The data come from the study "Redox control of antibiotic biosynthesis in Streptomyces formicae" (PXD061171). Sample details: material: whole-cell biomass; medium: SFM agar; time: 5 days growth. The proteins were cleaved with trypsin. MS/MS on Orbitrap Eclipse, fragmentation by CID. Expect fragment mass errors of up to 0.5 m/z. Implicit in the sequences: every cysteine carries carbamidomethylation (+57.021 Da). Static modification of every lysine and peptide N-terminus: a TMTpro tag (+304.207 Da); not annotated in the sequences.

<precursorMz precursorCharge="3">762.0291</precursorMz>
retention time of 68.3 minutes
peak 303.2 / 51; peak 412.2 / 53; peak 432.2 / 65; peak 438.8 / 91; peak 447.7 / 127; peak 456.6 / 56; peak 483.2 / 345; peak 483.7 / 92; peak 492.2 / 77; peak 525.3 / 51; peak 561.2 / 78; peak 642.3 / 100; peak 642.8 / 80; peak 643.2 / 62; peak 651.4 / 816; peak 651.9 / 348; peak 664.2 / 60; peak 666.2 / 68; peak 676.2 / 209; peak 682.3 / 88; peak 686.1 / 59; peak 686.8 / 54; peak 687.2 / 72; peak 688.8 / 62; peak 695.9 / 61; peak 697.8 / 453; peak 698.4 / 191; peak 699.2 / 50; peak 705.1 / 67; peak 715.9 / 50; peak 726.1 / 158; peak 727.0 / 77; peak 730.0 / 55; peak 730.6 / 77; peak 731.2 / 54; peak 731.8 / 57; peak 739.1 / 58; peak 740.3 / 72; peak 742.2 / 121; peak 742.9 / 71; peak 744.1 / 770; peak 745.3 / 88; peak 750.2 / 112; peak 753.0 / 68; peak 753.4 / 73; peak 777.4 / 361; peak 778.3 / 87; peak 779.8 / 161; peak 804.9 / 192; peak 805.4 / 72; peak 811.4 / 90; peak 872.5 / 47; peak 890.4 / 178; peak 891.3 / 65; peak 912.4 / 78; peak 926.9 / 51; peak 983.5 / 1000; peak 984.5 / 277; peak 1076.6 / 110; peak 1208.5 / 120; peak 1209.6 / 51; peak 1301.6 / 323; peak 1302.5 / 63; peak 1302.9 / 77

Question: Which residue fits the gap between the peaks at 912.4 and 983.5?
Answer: Subtraction gives 71.1, which matches the residue mass of alanine (A) (71.0).

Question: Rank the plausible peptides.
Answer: M(+15.99)ETETAPQWLTDEEQR
ID confidence: secure, 99%

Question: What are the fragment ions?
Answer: 303.2 y2, 432.2 y3, 561.2 y4, 676.2 y5, 777.4 y6, 890.4 y7, 1076.6 y8, 1301.6 y10, 651.4 y10 2+, 686.8 y11 2+, 682.3 b3, 811.4 b4, 912.4 b5, 983.5 b6, 1208.5 b8, 697.8 b9 2+, 804.9 b11 2+, 926.9 b13 2+, 872.5 y7-H2O, 642.3 y10-H2O 2+, 778.3 y6 isotope, 891.3 y7 isotope, 984.5 b6 isotope, 1209.6 b8 isotope, 1302.5 y10 isotope

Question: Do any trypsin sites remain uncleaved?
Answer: No, none.

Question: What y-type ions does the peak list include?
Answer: y2, y3, y4, y5, y6, y7, y8, y10 and y11.

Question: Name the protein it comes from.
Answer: Transcriptional regulator, MarR family (KY5_5522c, A0A291QFG2), residues 1 to 16.